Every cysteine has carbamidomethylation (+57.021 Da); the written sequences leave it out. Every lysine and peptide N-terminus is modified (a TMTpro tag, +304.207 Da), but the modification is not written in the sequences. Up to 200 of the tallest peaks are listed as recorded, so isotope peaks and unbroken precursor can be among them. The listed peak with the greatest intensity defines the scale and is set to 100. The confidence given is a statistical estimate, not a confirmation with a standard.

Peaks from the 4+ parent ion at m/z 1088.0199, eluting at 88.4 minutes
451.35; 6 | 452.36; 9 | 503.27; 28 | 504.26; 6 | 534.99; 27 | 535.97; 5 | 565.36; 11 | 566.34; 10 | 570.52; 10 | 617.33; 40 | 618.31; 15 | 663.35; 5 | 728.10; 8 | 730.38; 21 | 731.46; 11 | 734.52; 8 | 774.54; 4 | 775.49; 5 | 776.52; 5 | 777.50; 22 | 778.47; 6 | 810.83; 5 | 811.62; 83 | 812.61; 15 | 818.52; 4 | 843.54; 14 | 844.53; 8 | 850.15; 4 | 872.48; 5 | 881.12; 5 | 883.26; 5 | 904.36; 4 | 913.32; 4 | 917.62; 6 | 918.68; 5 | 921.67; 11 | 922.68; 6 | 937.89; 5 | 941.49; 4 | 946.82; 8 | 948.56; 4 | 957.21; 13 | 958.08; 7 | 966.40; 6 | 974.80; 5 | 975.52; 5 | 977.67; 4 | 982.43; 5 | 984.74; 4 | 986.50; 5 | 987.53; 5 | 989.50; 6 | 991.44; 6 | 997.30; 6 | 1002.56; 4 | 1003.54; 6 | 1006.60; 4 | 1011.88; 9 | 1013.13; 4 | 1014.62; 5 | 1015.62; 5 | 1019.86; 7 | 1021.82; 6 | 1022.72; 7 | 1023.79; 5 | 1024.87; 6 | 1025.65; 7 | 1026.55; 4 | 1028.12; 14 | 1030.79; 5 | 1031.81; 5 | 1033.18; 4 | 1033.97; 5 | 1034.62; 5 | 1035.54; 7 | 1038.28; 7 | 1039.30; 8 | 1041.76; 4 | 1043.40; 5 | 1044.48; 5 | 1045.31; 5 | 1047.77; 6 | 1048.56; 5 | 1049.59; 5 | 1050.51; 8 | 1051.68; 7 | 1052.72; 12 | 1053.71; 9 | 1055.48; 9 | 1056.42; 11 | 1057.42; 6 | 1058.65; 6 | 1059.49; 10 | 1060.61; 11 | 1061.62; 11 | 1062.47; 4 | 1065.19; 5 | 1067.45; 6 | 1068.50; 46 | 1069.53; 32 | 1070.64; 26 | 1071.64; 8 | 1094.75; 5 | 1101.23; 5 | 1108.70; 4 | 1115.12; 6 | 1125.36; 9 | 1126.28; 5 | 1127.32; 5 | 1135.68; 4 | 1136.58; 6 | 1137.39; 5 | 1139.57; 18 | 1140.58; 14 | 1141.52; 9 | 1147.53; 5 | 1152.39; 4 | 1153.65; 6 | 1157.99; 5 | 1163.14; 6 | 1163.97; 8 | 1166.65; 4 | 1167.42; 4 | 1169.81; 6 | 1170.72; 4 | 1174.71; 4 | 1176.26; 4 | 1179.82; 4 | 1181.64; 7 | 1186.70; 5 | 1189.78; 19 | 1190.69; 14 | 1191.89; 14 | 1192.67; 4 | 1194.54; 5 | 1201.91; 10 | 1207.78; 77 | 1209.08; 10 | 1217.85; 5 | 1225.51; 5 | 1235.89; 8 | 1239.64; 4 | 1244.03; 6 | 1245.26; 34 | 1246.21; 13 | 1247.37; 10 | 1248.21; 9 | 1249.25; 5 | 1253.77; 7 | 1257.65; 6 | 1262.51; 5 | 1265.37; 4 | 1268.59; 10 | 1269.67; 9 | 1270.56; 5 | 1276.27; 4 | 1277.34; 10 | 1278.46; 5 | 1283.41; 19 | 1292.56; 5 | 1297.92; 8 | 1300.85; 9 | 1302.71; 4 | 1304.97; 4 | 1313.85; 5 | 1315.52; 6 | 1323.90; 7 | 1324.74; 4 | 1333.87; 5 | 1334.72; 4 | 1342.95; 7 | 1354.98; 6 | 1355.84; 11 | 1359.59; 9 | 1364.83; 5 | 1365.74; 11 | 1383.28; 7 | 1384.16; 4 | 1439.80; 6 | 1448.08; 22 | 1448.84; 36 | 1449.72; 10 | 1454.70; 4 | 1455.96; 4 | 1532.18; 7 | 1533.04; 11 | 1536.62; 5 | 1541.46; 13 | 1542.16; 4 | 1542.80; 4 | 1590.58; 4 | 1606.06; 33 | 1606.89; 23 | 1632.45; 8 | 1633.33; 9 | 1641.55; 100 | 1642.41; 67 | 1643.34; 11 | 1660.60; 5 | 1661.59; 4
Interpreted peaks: 503.27 (y4), 617.33 (y5 +N), 730.38 (y6 +L), 843.54 (y7 +I), 1068.50 (y9 +PQ), 534.99 (y9²⁺), 1139.57 (y10 +A), 570.52 (y10²⁺), 1268.59 (y11 +E), 1454.70 (y12 +W), 452.36 (b1 +F), 565.36 (b2 +I), 777.50 (b4 +PD), 989.50 (b6 +PN(deam)), 1060.61 (b7 +A), 811.62 (b9²⁺ +EK), 1125.36 (b14²⁺), 1448.08 (b20²⁺), 1541.46 (b21²⁺ +W), 1606.06 (b22²⁺ +E), 1641.55 (b23²⁺ +A), 1189.78 (b15²⁺ or b8), 504.26 (y4 M+1), 618.31 (y5 M+1), 731.46 (y6 M+1), 778.47 (b4 M+1), 844.53 (y7 M+1), 1069.53 (y9 M+1), 1140.58 (y10 M+1), 1269.67 (y11 M+1)
ID: FIPDPN(deam)AEKPDDWNEDTDGEWEAPQILNPACR (leaning, 75%); else FIPDPNAEKPDDWN(deam)EDTDGEWEAPQILNPACR (doubtful, 15%)
Too few site-determining ions to place the modification firmly.
Species: Homo sapiens
Observed mass: 4348.050 Da

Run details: The sample analysed here came from Homo sapiens. The sample: material: retina (macular punch inferior to fovea); mixed in multiplex: post-mortem interval 12 h and 18 h, 7 donors; fraction: high pH fraction 22% acetonitrile. Protease: trypsin. The peptide ions were fragmented by CID; the mass spectrometer was Orbitrap Eclipse. The fragment scans are low resolution (about ±0.5 m/z).